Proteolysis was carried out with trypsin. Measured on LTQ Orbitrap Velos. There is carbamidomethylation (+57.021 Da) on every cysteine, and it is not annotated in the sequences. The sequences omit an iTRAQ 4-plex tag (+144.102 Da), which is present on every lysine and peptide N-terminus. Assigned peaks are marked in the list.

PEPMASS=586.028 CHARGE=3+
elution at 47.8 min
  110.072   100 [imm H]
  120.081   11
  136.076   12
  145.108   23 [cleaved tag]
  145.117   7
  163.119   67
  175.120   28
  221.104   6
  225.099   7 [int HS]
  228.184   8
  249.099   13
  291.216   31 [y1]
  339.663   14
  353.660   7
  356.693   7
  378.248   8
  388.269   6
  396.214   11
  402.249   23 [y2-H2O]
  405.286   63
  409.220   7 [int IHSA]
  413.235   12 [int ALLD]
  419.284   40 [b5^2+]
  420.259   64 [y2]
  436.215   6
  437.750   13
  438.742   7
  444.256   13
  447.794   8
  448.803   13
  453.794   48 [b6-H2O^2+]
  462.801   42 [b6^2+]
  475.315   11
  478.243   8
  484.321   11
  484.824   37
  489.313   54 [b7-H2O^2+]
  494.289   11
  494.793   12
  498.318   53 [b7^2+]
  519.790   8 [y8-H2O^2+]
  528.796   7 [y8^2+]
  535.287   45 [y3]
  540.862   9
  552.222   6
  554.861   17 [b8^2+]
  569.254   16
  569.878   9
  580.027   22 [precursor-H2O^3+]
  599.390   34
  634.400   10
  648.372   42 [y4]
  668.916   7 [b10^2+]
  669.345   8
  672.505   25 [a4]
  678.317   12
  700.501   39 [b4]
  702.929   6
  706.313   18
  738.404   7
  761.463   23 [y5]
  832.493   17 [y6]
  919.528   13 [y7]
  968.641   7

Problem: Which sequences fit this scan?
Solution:
* KLGIHSALLDEK, near certain